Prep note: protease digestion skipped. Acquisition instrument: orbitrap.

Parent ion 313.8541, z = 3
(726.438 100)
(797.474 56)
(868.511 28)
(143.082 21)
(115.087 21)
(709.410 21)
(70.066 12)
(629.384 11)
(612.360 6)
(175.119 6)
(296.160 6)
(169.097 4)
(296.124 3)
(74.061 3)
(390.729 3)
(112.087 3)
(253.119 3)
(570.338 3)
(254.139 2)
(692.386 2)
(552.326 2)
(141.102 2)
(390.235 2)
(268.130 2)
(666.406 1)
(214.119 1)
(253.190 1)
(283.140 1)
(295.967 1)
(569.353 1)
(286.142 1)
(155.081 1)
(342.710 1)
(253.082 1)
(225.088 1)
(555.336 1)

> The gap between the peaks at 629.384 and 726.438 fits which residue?
Subtraction gives 97.054, which matches the residue mass of proline (P) (97.053).

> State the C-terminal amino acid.
Arginine, written R.

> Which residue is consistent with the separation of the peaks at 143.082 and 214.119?
Gap: 71.037 | Match: alanine (A) | Residue mass: 71.037

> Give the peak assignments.
70.066 = P immonium, 112.087 = R-NH3 immonium, 115.087 = a2, 141.102 = int AP-CO, 143.082 = b2, 155.081 = int PG, 169.097 = int AP, 175.119 = y1, 214.119 = b3, 283.140 = int PGQ, 390.729 = y7-NH3^2, 552.326 = int PGQLR, 555.336 = y4-NH3, 612.360 = y5-NH3, 629.384 = y5, 709.410 = y6-NH3, 726.438 = y6, 797.474 = y7, 868.511 = y8

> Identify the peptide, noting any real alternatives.
- AAAPGQLRR, almost certain

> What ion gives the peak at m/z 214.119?
m/z 214.119 is b3: the first 3 residues (AAA), charge 1+.

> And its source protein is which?
Electron transfer flavoprotein subunit alpha, mitochondrial (ETFA, P13804), residues 4 to 12.

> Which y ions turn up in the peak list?
y1, y5, y6, y7 and y8.